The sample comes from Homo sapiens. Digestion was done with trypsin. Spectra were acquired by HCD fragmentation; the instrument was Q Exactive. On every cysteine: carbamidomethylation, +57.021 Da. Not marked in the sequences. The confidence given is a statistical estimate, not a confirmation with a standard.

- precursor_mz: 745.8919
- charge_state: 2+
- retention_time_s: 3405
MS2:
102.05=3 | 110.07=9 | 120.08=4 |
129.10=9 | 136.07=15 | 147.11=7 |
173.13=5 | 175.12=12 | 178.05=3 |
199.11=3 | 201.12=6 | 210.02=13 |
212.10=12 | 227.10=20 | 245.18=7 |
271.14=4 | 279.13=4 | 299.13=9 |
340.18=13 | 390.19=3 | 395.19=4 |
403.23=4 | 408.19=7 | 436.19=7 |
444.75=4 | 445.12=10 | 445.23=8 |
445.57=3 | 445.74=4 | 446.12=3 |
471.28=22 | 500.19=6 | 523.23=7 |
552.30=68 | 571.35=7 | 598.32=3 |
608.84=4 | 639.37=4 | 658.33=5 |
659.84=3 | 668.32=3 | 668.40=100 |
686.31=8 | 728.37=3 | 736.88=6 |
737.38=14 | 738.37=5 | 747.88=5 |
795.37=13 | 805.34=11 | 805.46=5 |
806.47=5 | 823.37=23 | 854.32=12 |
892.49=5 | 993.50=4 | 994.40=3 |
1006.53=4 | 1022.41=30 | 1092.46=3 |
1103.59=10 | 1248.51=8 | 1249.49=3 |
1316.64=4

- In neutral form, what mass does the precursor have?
  With 1.00728 as the proton mass, (m/z − 1.00728) × 2 = 1489.769 Da.

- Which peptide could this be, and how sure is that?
  * (-17.03)-QYLPNSHPPTVVR, probability 0.99

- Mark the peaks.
  668.40 = y6, 552.30 = y10²⁺, 823.37 = b7, 136.07 = Imm-Y, 737.38 = precursor-NH3²⁺, 795.37 = a7, 175.12 = y1, 212.10 = int PN, 1103.59 = y10, 299.13 = int PNS, 110.07 = Imm-H, 686.31 = b6, 571.35 = y5, 436.19 = int PNSH, 201.12 = int TV, 736.88 = precursor-H2O²⁺, 892.49 = y8, 805.46 = y7, 173.13 = int TV-CO, 403.23 = y7²⁺, 1006.53 = y9, 608.84 = y11²⁺, 199.11 = int PT

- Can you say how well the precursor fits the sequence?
  Expected m/z 745.8912; deviation +1.0 ppm.

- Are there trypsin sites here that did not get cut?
  It has none.

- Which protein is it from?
  Kappa-casein (CSN3, P07498), residues 97 to 109.

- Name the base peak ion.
  That peak, m/z 668.40, is y6: the last 6 residues (PPTVVR), charge 1+.